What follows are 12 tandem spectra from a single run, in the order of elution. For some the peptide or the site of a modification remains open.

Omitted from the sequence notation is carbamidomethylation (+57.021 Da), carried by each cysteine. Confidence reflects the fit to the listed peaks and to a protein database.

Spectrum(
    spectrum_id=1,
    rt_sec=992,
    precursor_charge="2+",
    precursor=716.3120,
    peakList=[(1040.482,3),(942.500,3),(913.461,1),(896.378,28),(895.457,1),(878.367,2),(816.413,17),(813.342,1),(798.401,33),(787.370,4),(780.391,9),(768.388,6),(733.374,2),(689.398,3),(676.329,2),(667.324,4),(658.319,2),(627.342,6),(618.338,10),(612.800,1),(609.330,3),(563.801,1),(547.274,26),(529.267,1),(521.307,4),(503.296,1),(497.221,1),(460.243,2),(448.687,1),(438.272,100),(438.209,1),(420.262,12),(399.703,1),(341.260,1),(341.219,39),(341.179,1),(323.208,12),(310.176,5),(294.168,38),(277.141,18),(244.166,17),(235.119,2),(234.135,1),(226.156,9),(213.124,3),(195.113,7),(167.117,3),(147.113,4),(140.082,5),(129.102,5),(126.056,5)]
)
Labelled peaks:
ion	m/z
y1-H2O	129.10
y1	147.11
int(PP-CO)	167.12
int(PP)	195.11
y2-H2O	226.16
y2	244.17
b2-NH3	277.14
b2	294.17
y3-H2O	323.21
y3	341.22
y4-H2O	420.26
y4	438.27
b4-H2O	460.24
b9-H3PO4^2+	497.22
y5-H3PO4	521.31
b5-H3PO4	547.27
prec-H3PO4^2+	667.32
y7-H3PO4	689.40
y7	787.37
b7	813.34
b8-H3PO4	896.38
y10-H3PO4	1040.48
Possible identities:
* HRPSS(ph)PAT(ph)PPPK, likely, 80%
* HRPS(ph)SPAT(ph)PPPK, unlikely, 20%
The site of the modification is ambiguous.

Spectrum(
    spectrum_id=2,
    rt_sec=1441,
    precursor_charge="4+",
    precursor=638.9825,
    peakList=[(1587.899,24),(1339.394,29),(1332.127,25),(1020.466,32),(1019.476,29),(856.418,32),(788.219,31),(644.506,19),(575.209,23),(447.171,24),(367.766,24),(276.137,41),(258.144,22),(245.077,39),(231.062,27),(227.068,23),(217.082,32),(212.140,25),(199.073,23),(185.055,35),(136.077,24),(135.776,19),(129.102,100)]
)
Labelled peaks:
ion	m/z
y1-H2O	129.10
immonium Y	136.08
b2-CH4SO	212.14
y2-H2O	258.14
b2	276.14
b5-H3PO4	575.21
b6	788.22
y7	856.42
y8	1019.48
Possible identities:
* KM(ox)S(ph)DDDEDDEEEYGKEEHEK, probable, 90%
Elemental formula: C98H146N25O51PS
Theoretical neutral mass: 2551.9058 Da
Residues whose order the peaks leave open: K1-M2, S3-D6, E7-E12, G14-K20

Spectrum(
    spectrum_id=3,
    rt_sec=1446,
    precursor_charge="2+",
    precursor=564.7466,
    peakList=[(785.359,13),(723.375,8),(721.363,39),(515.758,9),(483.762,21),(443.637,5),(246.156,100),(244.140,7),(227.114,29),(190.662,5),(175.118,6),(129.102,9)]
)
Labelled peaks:
ion	m/z
y1	175.12
b2-NH3	227.11
b2	244.14
y2	246.16
prec-H3PO4^2+	515.76
b7-H3PO4	785.36
Possible identities:
* SRPLS(ph)M(ox)DAR, probable, 90%
Elemental formula: C41H74N15O18PS
Theoretical neutral mass: 1127.4795 Da
Residues whose order the peaks leave open: S1-R2, P3-D7

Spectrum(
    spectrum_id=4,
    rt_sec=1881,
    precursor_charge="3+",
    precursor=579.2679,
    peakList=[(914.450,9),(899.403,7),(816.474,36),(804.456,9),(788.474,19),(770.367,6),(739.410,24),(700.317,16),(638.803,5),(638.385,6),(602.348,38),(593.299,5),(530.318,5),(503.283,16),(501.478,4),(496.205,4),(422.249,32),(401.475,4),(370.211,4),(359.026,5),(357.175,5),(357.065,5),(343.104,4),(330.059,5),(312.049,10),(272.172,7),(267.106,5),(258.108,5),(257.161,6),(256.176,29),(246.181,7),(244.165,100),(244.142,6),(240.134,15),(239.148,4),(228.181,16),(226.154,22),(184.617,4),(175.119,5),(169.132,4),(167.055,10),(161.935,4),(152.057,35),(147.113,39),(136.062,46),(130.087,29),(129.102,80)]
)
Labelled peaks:
ion	m/z
y1-H2O	129.10
y1-NH3	130.09
y1	147.11
b2-H2O	239.15
b2-NH3	240.13
y2	246.18
b2	257.16
int(VEQ)	357.18
y6^2+	370.21
y4	503.28
y5	602.35
y6	739.41
b7-H3PO4	770.37
b8-H3PO4	899.40
Possible identities:
* KQSES(ph)VEEHVEQVK, possible, 60%
* KQS(ph)ESVEEHVEQVK, possible, 40%
The site of the modification is ambiguous.

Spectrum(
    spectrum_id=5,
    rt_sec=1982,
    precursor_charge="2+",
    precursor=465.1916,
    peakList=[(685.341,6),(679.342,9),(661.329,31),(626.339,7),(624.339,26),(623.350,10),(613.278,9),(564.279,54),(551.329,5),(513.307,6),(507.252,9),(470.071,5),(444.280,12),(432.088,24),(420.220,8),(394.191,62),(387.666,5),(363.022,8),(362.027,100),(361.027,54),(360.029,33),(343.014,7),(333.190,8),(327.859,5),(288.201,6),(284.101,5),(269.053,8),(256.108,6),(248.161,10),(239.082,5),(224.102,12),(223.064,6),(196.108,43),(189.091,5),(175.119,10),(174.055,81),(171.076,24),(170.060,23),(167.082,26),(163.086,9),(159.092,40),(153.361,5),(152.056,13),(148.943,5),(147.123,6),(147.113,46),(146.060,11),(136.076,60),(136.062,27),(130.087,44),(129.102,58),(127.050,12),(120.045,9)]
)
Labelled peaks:
ion	m/z
y1-H2O	129.10
y1-NH3	130.09
y1	147.11
immonium W	159.09
b2-H3PO4	171.08
b2	269.05
y2	333.19
y3	420.22
y4	507.25
y5	564.28
y6	661.33
Possible identities:
* TS(ph)PGSSWK, probable, 85%
* T(ph)SPGSSWK, unlikely, 15%
The site of the modification is ambiguous.
Elemental formula: C37H57N10O16P
Theoretical neutral mass: 928.3692 Da
Residues whose order the peaks leave open: T1-S2

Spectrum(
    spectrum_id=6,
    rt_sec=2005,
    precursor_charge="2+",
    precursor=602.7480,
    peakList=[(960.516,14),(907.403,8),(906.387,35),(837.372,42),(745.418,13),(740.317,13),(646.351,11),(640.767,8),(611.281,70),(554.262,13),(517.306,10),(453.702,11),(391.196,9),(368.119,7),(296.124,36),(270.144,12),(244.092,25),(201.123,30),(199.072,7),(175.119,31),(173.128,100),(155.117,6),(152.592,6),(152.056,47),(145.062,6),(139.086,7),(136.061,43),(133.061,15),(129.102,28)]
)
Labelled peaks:
ion	m/z
a2	173.13
y1	175.12
b2	201.12
b3-H3PO4	270.14
b3	368.12
y3	391.20
y8-H3PO4^2+	453.70
y4	554.26
y5	611.28
y6	740.32
y7	837.37
y8-H3PO4	906.39
Possible identities:
* TVS(ph)PEGYSER, confident, 99%
Elemental formula: C47H74N13O22P
Theoretical neutral mass: 1203.4809 Da
Residues whose order the peaks leave open: T1-V2, S8-E9

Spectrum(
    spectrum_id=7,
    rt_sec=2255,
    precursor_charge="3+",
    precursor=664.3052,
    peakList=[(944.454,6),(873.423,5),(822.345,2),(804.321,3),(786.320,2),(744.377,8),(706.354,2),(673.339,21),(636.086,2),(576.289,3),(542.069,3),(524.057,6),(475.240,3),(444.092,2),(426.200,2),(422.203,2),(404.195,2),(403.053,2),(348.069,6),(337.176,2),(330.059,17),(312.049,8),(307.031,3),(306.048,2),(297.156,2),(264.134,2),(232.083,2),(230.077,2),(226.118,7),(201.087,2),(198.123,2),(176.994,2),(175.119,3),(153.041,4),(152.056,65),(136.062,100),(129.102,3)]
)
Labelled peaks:
ion	m/z
y1	175.12
b2-H2O	198.12
b4-NH3^2+	232.08
y6^2+	337.18
y4	475.24
y5	576.29
y6	673.34
y7	744.38
b8-H2O	804.32
b8	822.35
y8	873.42
y9	944.45
Possible identities:
* KSS(ph)PPASSPQAEAPTGGWR, possible, 40%
* KSSPPASS(ph)PQAEAPTGGWR, unlikely, 25%
* KS(ph)SPPASSPQAEAPTGGWR, unlikely, 20%
* KSSPPAS(ph)SPQAEAPTGGWR, unlikely, 5%
The site of the modification is ambiguous.

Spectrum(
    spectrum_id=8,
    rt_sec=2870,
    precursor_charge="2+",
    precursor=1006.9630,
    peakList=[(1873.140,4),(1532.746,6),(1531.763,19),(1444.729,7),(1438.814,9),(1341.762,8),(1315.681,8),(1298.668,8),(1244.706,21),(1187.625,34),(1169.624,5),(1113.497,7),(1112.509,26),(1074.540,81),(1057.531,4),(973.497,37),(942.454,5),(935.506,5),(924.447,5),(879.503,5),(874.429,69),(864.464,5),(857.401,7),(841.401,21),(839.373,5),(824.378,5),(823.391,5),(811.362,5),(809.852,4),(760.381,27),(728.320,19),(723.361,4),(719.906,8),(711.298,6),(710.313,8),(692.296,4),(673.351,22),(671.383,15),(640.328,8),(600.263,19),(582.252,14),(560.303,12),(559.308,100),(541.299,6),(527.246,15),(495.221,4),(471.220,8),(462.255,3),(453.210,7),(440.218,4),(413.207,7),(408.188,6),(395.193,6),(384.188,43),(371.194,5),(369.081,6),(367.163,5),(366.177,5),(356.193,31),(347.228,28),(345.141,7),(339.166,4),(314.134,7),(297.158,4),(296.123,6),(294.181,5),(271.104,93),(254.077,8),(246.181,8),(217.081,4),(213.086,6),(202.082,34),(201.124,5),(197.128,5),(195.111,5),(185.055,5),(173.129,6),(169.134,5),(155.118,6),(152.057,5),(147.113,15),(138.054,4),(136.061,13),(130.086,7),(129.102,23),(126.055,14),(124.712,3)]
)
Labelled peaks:
ion	m/z
y1-H2O	129.10
y1-NH3	130.09
y1	147.11
int(LS-CO)	173.13
b2-NH3	185.06
int(LS)	201.12
b2	202.08
int(PD)	213.09
int(SE)	217.08
y2	246.18
b3-H3PO4	271.10
int(PDT-H2O)	296.12
int(PDT)	314.13
int(SEQ)	345.14
y3	347.23
b3	369.08
int(EQL)	371.19
b4-H3PO4	384.19
y4	462.26
b5-H3PO4	471.22
y5-H2O	541.30
y5	559.31
b6-H3PO4	600.26
y6	673.35
b7-H3PO4	728.32
y7	760.38
b8-H3PO4	841.40
y8-NH3	857.40
y8	874.43
b9-H3PO4	942.45
y9	973.50
y10	1074.54
y11-H2O	1169.62
y11	1187.63
y12-NH3	1298.67
y12	1315.68
y13	1444.73
y14	1531.76
Possible identities:
* SNS(ph)LSEQLTVNSNPDTVK, confident, 99%
Elemental formula: C79H134N23O36P
Theoretical neutral mass: 2011.9099 Da
Residues whose order the peaks leave open: S1-N2

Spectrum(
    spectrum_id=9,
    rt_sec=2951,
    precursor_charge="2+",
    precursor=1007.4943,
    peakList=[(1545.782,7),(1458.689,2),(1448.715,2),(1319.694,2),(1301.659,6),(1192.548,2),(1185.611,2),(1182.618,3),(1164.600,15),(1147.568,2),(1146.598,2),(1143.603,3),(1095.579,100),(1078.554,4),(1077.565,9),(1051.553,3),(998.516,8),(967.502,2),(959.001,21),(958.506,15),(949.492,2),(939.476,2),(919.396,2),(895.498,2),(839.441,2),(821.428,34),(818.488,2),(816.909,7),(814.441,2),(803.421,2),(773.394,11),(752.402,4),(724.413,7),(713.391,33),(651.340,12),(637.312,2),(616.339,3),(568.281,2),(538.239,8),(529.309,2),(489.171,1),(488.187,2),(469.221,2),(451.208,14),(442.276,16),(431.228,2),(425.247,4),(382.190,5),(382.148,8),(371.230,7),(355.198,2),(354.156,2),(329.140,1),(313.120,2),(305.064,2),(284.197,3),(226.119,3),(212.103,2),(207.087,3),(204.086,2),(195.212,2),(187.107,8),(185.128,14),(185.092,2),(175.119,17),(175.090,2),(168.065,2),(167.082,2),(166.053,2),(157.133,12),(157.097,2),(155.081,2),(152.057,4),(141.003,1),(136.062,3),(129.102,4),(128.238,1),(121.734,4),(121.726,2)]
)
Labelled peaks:
ion	m/z
int(PG)	155.08
int(SP-CO)	157.10
a2	157.13
int(SP-H2O)	167.08
y1	175.12
int(SP)	185.09
b2	185.13
int(VS)	187.11
b3	284.20
int(HS(ph))	305.06
int(SPGI)	355.20
b4	371.23
int(PFH)	382.19
y4-NH3	425.25
int(VSPF)	431.23
y4	442.28
int(SPFH)	469.22
y5	529.31
y6	616.34
y13-H3PO4^2+	651.34
y7	713.39
a7	724.41
b7	752.40
y15-H3PO4^2+	773.39
y8	814.44
y16-H3PO4^2+	816.91
b8-H3PO4	821.43
b8	919.40
prec-H3PO4^2+	958.51
prec-H3PO4^2+ 13C	959.00
y10	998.52
y11-H2O	1077.57
y11-NH3	1078.55
y11	1095.58
y12-H3PO4	1164.60
y13-H3PO4	1301.66
y14-H3PO4	1448.72
y15-H3PO4	1545.78
Possible identities:
* AIVSPFHS(ph)PPSTPSSPGIR, confident, 99%
Elemental formula: C87H137N24O29P
Theoretical neutral mass: 2012.9721 Da
Residues whose order the peaks leave open: A1-I2, P5-H7, P10-S11, P16-I18

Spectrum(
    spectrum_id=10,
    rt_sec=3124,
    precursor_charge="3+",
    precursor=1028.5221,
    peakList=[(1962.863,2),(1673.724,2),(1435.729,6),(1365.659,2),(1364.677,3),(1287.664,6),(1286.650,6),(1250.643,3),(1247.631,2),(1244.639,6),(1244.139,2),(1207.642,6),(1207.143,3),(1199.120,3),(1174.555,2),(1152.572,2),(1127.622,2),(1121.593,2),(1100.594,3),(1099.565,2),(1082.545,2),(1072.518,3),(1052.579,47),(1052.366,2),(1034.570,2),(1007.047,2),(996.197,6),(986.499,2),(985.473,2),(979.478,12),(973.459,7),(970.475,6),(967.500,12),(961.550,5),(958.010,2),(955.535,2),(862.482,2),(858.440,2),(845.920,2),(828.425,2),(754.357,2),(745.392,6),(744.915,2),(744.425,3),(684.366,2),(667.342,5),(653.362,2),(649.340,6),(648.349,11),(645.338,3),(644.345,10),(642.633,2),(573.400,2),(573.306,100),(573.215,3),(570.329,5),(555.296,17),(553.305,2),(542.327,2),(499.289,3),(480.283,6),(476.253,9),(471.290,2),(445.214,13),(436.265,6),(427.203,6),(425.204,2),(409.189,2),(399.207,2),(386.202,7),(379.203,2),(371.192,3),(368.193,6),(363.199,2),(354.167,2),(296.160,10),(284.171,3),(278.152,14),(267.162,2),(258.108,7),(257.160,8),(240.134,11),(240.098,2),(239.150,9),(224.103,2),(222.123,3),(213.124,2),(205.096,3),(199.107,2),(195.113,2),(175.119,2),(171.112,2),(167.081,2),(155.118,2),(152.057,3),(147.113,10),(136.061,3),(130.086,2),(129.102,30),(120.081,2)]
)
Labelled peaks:
ion	m/z
b2-H2O^2+	120.08
y1-H2O	129.10
y1-NH3	130.09
y1	147.11
int(PT-CO)	171.11
int(PP)	195.11
int(PT)	199.11
b2-H2O	239.15
int(QE-H2O)	240.10
b2-NH3	240.13
b2	257.16
int(QE)	258.11
y2	278.15
int(PPT)	296.16
b3-H2O	368.19
int(QEL)	371.19
y3	379.20
b3	386.20
int(PPTM)	427.20
a4	471.29
y4	476.25
int(PPLTA)	480.28
b4	499.29
a5	542.33
b5-NH3	553.31
y5-H2O	555.30
b5	570.33
y5	573.31
y6	644.35
b6-NH3	667.34
b6	684.37
y14-H3PO4^2+	744.43
y7	745.39
b8	858.44
y9	955.54
b18-H3PO4^2+	967.50
b9	973.46
y19-H3PO4^2+	1007.05
y10-H2O	1034.57
y10	1052.58
b10	1072.52
y11-H3PO4	1121.59
b23-H3PO4^2+	1207.14
b23-H3PO4^2+ 13C	1207.64
y24-H3PO4^2+	1244.14
y24-H3PO4^2+ 13C	1244.64
b23-NH3^2+	1247.63
b12	1286.65
Possible identities:
* KQELANSSDVTLPDRPLS(ph)PPLTAPPTMK, confident, 99%
Elemental formula: C131H220N35O46PS
Theoretical neutral mass: 3082.5410 Da
Residues whose order the peaks leave open: K1-Q2, T11-L12, P13-S18, P20-L21

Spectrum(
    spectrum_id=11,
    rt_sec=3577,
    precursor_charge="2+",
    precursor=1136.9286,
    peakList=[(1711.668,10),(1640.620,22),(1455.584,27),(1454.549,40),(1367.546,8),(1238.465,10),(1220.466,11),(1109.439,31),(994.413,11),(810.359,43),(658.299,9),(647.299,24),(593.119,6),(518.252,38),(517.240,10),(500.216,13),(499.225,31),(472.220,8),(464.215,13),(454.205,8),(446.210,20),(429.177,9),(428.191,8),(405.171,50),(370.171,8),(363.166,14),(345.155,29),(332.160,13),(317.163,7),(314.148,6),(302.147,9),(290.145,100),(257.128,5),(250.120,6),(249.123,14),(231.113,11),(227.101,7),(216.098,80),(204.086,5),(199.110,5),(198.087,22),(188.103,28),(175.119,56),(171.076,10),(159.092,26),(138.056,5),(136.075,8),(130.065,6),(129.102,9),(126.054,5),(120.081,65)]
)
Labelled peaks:
ion	m/z
immonium F	120.08
immonium Y	136.08
immonium W	159.09
y1	175.12
a2	188.10
b2-H2O	198.09
b2	216.10
int(TF-H2O)	231.11
int(TF)	249.12
y2	290.15
b3-H2O	345.16
b3	363.17
y3	405.17
b4-H2O	446.21
b4	464.22
b5-H2O	517.24
y4	518.25
y5	647.30
y6	810.36
y8-H3PO4	994.41
y9-H3PO4	1109.44
y10-H3PO4	1238.47
y12-H3PO4	1454.55
y13-H3PO4	1640.62
y14-H3PO4	1711.67
Possible identities:
* NTFTAWSEEDS(ph)DYEIDDR, confident, 99%
Elemental formula: C93H130N23O42P
Theoretical neutral mass: 2271.8481 Da
Residues whose order the peaks leave open: N1-T2, A5-D12

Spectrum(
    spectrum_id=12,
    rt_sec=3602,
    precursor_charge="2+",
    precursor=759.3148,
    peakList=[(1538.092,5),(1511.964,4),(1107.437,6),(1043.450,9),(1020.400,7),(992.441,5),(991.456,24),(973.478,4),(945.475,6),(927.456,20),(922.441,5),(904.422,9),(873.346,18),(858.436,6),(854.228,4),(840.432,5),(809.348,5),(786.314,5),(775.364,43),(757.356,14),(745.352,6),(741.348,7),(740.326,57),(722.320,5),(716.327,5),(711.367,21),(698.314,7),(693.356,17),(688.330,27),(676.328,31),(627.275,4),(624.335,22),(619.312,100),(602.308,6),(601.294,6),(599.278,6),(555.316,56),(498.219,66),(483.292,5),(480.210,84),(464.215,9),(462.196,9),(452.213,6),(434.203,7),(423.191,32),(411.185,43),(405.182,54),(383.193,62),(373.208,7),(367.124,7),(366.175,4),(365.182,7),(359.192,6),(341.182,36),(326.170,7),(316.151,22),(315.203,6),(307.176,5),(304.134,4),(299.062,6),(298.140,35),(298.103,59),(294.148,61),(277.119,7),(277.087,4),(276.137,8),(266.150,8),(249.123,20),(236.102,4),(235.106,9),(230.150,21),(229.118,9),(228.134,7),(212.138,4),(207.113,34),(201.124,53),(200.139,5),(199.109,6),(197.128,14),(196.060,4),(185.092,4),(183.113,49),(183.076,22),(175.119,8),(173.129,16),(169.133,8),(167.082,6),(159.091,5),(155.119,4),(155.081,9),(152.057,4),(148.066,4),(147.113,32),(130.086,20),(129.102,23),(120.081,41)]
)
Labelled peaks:
ion	m/z
immonium F	120.08
y1-H2O	129.10
y1-NH3	130.09
y1	147.11
a2	155.08
int(PV-CO)	169.13
int(LS-CO)	173.13
b2	183.08
int(LS-H2O)	183.11
int(PV)	197.13
int(LS)	201.12
int(SF-CO)	207.11
int(DL)	229.12
y2-CH4SO	230.15
int(SF)	235.11
y2-H2O	276.14
int(EM(ox))	277.09
y2-NH3	277.12
y2	294.15
b3	298.10
int(DLS-H2O)	298.14
int(DLS)	316.15
int(PVE)	326.17
y3-CH4SO	359.19
a4	383.19
y3-H2O	405.18
b4	411.19
y3	423.19
b5-H2O	480.21
b5	498.22
y5-CH4SO	555.32
y5	619.31
b6-H2O	627.28
y6-H3PO4	688.33
y7-H3PO4	775.36
y6	786.31
y7-CH4SO	809.35
y7	873.35
y8-H3PO4	922.44
y8	1020.40
y9-CH4SO	1043.45
y9	1107.44
Possible identities:
* (pyro)-QADLSFSS(ph)PVEM(ox)K, confident, 98%
Elemental formula: C62H97N14O26PS
Theoretical neutral mass: 1516.6157 Da
Residues whose order the peaks leave open: Q1-A2, P9-V10

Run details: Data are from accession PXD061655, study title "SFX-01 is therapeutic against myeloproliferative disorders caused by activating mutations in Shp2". Material from Mus musculus was analysed. The study tests whether the sulforaphane complex SFX-01 inhibits hyperactive Shp2 in a Ptpn11 D61G mouse model of Noonan syndrome. For phosphoproteomics, CD11b+ myeloid bone marrow cells from wild-type or Ptpn11 D61G heterozygous mice were treated with PBS or 10 µM SFX-01 for 2 h, and their phosphopeptides were profiled. The sample: material: CD11b+ myeloid bone marrow cells; genotype: Ptpn11 D61G heterozygous; time: 2 h; medium: serum-free medium; extract: TiO2-enriched phosphopeptides. The digest was prepared with trypsin. The experiment used Q Exactive as its mass spectrometer.